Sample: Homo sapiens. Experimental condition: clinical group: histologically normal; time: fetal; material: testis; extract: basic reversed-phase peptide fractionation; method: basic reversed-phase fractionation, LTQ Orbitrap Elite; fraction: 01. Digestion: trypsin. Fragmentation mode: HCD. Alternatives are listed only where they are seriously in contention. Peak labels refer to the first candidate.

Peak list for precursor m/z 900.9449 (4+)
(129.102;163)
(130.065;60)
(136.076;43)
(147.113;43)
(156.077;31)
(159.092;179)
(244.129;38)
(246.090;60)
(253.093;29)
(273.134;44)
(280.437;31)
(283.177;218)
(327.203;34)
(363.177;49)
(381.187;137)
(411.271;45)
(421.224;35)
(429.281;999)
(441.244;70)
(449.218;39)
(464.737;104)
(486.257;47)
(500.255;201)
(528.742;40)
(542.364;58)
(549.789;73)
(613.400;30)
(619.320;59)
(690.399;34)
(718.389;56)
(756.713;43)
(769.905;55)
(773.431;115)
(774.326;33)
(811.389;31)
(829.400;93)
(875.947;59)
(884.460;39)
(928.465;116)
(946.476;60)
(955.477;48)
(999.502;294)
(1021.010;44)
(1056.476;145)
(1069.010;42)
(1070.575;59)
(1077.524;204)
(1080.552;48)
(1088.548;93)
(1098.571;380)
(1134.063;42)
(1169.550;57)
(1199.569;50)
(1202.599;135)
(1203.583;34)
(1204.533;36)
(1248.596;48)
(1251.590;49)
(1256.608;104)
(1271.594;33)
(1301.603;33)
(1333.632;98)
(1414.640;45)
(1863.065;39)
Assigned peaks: 147.113 (y1 +K) | 429.281 (y4 +PGK) | 542.364 (y5 +I) | 613.400 (y6 +A) | 773.431 (y7 +C(+57.02)) | 1088.548 (y9 +WE) | 1202.599 (y10 +N) | 1333.632 (y11 +M) | 1251.590 (y22 2+) | 244.129 (b2 +KD) | 381.187 (b3 +H) | 829.400 (b7) | 928.465 (b8 +V) | 464.737 (b8 2+) | 999.502 (b9 +A) | 500.255 (b9 2+) | 1098.571 (b10 +V) | 549.789 (b10 2+) | 769.905 (b14 2+) | 875.947 (b16 2+ +PD) | 1077.524 (b20 2+) | 1134.063 (b21 2+ +L) | 1256.608 (b23 2+ +MN) | 129.102 (y1-H2O) | 411.271 (y4-H2O) | 884.460 (y8-H2O) | 363.177 (b3-H2O) | 811.389 (b7-H2O) | 1080.552 (b10-H2O) | 946.476 (b18-NH3 2+) | 1069.010 (b20-NH3 2+) | 1070.575 (a10) | 246.090 (int(MN)) | 253.093 (int(DH)) | 283.177 (int(PGK)) | 327.203 (int(PTK)) | 441.244 (int(PTKN)) | 449.218 (int(PFGF)) | 619.320 (int(PFGFVA)) | 159.092 (immonium W)
Candidate: KDHPFGFVAVPTKNPDGTMNLMNWEC(+57.02)AIPGKK selected as M+1 90%
Formula: C161H247N43O45S3
Share of listed intensity explained: 81%
Bond coverage: 17 of 31
From protein: SUMO-conjugating enzyme UBC9 (UBE2I, P63279)
Residues: 18-49
Neutral mass: 3599.750 Da (M+1 peak)
Residues whose order the peaks leave open: K1-D2, P4-F7, P11-N14, P15-D16, G17-N20, W24-E25, P29-K31